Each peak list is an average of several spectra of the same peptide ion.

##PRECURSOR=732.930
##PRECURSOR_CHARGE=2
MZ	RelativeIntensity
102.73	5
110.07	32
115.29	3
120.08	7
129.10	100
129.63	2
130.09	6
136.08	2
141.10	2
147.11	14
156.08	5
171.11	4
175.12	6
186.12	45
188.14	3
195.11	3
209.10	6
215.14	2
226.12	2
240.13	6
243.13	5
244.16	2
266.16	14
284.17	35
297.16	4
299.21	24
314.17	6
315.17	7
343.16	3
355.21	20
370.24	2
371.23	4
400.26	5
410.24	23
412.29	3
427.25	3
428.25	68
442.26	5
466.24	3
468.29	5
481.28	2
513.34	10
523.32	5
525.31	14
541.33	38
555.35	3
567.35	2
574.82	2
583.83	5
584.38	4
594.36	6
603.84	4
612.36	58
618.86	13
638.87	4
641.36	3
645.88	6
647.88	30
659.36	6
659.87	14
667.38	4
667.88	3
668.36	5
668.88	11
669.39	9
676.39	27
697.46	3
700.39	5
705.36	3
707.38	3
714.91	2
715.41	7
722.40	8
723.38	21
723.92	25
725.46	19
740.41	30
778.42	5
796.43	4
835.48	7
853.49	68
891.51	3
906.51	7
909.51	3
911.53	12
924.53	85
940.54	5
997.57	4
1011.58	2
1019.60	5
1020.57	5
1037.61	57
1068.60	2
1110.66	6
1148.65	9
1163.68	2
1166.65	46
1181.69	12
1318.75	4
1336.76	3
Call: LGKELALQSGLAHK
ID confidence: firm, 99%
Elemental formula: C65H113N19O19
Calculated monoisotopic mass: 1463.8460 Da
Backbone bonds with an ion: 11 of 13
Protein: Pyruvate kinase I (pykF, P0AD61)
Location: 432-445
Taxon: Escherichia coli
Annotation: 147.11 y1 +K; 284.17 y2 +H; 355.21 y3 +A; 468.29 y4 +L; 525.31 y5 +G; 740.41 y7 +QS; 924.53 y9 +AL; 1037.61 y10 +L; 1166.65 y11 +E; 583.83 y11^2+; 647.88 y12^2+ +K; 676.39 y13^2+ +G; 171.11 b2 +LG; 299.21 b3 +K; 428.25 b4 +E; 541.33 b5 +L; 725.46 b7 +AL; 940.54 b9 +QS; 997.57 b10 +G; 1110.66 b11 +L; 1181.69 b12 +A; 1318.75 b13 +H; 659.87 b13^2+; 129.10 y1-18; 130.09 y1-17; 266.16 y2-18; 722.40 y7-18; 723.38 y7-17; 906.51 y9-18; 1019.60 y10-18; 1148.65 y11-18; 574.82 y11-18^2+; 638.87 y12-18^2+; 667.38 y13-18^2+; 667.88 y13-17^2+; 410.24 b4-18; 523.32 b5-18; 594.36 b6-18; 1163.68 b12-18; 400.26 a4; 513.34 a5; 697.46 a7; 723.92 parent-18^2+; 186.12 int GK; 209.10 int AH; 215.14 int EL-28; 243.13 int EL; 297.16 int GKE-18; 314.17 int ELA; 315.17 int GKE; 371.23 int KEL; 427.25 int ELAL; 442.26 int KELA; 110.07 immonium H

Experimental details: Species of origin: Escherichia coli. Fragmentation mode: HCD.